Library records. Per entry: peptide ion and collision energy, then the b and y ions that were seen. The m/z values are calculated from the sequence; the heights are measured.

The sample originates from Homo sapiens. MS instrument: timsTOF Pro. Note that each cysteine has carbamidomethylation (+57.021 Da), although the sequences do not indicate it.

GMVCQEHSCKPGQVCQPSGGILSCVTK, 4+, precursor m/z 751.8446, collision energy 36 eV
354.1915  44% "y6^2", 507.2596  53% "y4"
559.7974  43% "y11^2", 594.2916  42% "y5"
657.7730  36% "b11^2", 705.2695  30% "b6"
707.3756  65% "y6", 753.3762  44% "y14^2"
820.4597  21% "y7", 842.3284  29% "b7"
877.4811  30% "y8", 879.8625  30% "b15^2"
934.5026  100% "y9", 943.8918  36% "b16^2"
1021.5347  23% "y10", 1035.9342  29% "b18^2"
1089.3910  23% "b9", 1092.9557  72% "b20^2"
1118.5874  18% "y11", 1246.6460  7% "y12"

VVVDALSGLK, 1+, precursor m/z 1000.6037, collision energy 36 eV
404.2504  84% "y4", 484.2766  47% "b5"
588.3715  55% "y6", 597.3607  45% "b6"
684.3926  34% "b7", 741.4141  100% "b8"
802.4669  39% "y8", 854.4982  45% "b9"

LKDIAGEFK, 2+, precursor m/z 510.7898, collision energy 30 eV
294.1812  25% "y2", 357.2133  36% "b3"
423.2238  44% "y3", 480.2453  56% "y4"
551.2824  60% "y5", 598.3559  9% "b6"
664.3665  69% "y6", 727.3985  22% "b7"
779.3934  100% "y7", 874.4669  26% "b8"
907.4883  19% "y8"

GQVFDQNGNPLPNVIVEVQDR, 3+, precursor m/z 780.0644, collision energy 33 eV
285.1557  10% "b3", 432.2242  73% "b4"
646.3155  33% "y5", 675.3097  48% "b6"
745.3839  35% "y6", 775.4203  82% "y14^2"
789.3526  75% "b7", 858.4680  89% "y7"
960.4170  24% "b9", 1027.5187  100% "y18^2"
1077.0529  11% "y19^2", 1168.6321  73% "y10"
1170.5538  37% "b11"

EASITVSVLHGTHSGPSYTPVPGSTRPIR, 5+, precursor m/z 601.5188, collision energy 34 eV
385.2558  50% "y3", 442.2591  94% "y8^2"
491.7932  55% "y9^2", 519.2849  88% "b10^2"
540.3196  100% "y10^2", 590.8435  77% "y11^2"
672.3751  60% "y12^2", 715.8912  85% "y13^2"
764.4175  59% "y14^2", 792.9283  57% "y15^2"
836.4443  82% "y16^2", 883.5108  28% "y8"
982.5792  60% "y9", 984.0083  47% "y19^2"
1052.5377  51% "y20^2", 1079.6320  89% "y10"
1180.6797  39% "y11"

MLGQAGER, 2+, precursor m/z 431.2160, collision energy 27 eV
432.2201  30% "y4", 501.2490  48% "b5"
560.2787  38% "y5", 617.3002  100% "y6"
687.3130  18% "b7", 730.3842  39% "y7"

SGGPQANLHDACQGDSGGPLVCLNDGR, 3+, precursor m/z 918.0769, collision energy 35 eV
347.1674  50% "y3", 417.2003  60% "y7^2"
522.2687  79% "y9^2", 550.7795  91% "y10^2"
574.2944  71% "y5", 612.2736  55% "b7"
622.8062  74% "y12^2", 697.2993  71% "b14^2"
708.8304  57% "y14^2", 725.3577  32% "b8"
734.3250  62% "y6", 754.8128  82% "b15^2"
798.3288  100% "b16^2", 833.3934  16% "y7"
855.3503  13% "b18^2", 862.4166  54% "b9"
888.3936  65% "y17^2", 946.4775  34% "y8"
960.4187  50% "b20^2", 1009.9529  60% "b21^2"
1014.4365  55% "y19^2", 1043.5303  43% "y9"
1048.4806  59% "b11", 1089.9683  41% "b22^2"
1100.5518  48% "y10", 1128.0000  87% "y21^2"
1146.5103  44% "b23^2", 1157.5731  52% "y11"
1163.5186  67% "y22^2", 1203.5317  63% "b24^2"
1244.6052  28% "y12", 1261.0452  73% "b25^2"
1336.5698  59% "b13", 1416.6536  39% "y14"

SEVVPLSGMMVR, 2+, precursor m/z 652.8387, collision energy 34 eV
316.1503  89% "b3", 405.2278  51% "y3"
593.2898  65% "y5", 680.3218  33% "y6"
712.3876  54% "b7", 793.4059  51% "y7"
890.4587  48% "y8", 989.5271  100% "y9"

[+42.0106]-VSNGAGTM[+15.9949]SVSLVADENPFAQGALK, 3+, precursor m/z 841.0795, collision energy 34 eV
416.2398  51% "y8^2", 473.2613  70% "y9^2"
587.3511  41% "y6", 630.8146  95% "y12^2"
680.3488  80% "y13^2", 734.4196  24% "y7"
736.8908  100% "y14^2", 831.4723  51% "y8"
945.5153  27% "y9", 1074.5579  45% "y10"
1147.0601  13% "y23^2", 1189.5848  21% "y11"
1190.5760  36% "y24^2", 1260.6219  27% "y12"
1261.6093  72% "b13"

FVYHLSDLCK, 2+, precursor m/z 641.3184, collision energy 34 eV
247.1441  19% "b2", 307.1435  29% "y2"
410.2074  10% "b3", 420.2275  33% "y3"
535.2545  9% "y4", 547.2664  21% "b4"
622.2865  87% "y5", 660.3504  18% "b5"
735.3705  100% "y6", 747.3824  17% "b6"
862.4094  41% "b7", 872.4294  56% "y7"
975.4935  18% "b8", 1035.4928  27% "y8"
1134.5612  9% "y9", 1135.5240  10% "b9"

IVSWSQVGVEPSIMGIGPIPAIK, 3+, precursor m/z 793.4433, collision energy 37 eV
428.2867  66% "y4", 573.3031  81% "b5"
638.4236  53% "y6", 695.4451  100% "y7"
701.3617  60% "b6", 808.5291  63% "y8"
865.5505  62% "y9", 956.5200  34% "b9"
996.5911  65% "y10", 1085.5626  21% "b10"

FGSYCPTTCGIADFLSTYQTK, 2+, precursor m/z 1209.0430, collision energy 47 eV
455.1925  54% "b4", 615.2231  100% "b5"
712.2759  33% "b6", 727.3621  59% "y6"
813.3236  39% "b7", 840.4462  51% "y7"
914.3713  57% "b8", 987.5146  12% "y8"
1074.4020  47% "b9", 1102.5415  39% "y9"
1173.5786  34% "y10", 1343.6842  37% "y12"

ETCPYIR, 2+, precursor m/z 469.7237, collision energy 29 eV
288.2030  77% "y2", 451.2664  49% "y3"
548.3191  55% "y4", 708.3497  100% "y5"
809.3975  33% "y6"

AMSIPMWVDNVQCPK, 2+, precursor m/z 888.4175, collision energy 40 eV
203.0849  100% "b2", 532.2548  32% "y4"
745.3661  36% "y6", 817.3735  59% "b7"
860.3931  24% "y7", 959.4615  19% "y8"
1145.5408  31% "y9", 1373.6340  29% "y11"